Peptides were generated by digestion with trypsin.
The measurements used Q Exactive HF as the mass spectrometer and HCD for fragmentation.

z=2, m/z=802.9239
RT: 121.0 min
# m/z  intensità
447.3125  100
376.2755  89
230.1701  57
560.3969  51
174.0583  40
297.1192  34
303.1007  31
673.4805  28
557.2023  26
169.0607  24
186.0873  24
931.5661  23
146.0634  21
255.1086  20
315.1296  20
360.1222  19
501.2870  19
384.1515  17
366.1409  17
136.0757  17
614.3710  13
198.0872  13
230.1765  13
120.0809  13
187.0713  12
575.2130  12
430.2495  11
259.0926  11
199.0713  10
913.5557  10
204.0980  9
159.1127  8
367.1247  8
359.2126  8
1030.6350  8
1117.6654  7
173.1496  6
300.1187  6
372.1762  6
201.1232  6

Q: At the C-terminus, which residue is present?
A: That is lysine (K).

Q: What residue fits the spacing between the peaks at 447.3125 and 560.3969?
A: gap=113.0844; residue=leucine or isoleucine (L/I); residue mass=113.0841

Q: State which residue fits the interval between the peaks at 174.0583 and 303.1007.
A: The difference is 129.0424, which corresponds to glutamate (E), residue mass 129.0426.

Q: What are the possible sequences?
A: [+42.0106]-MEGQSVEELLAK[+229.1629]
Conf.: firm

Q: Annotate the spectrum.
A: 146.06 -> a1, 169.06 -> int EG-H2O, 174.06 -> b1, 186.09 -> int GQ, 187.07 -> int EG, 230.17 -> tag ion, 259.09 -> int EE, 297.12 -> int EGQ-H2O, 303.10 -> b2, 315.13 -> int EGQ, 360.12 -> b3, 372.18 -> int EEL, 376.28 -> y1, 447.31 -> y2, 557.20 -> b5-H2O, 560.40 -> y3, 575.21 -> b5, 673.48 -> y4, 913.56 -> y6-H2O, 931.57 -> y6, 1030.64 -> y7, 1117.67 -> y8

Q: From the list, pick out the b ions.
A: b1, b2, b3 and b5.

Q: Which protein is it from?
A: Ribosome biogenesis regulatory protein homolog (RRS1, Q15050), residues 1 to 12.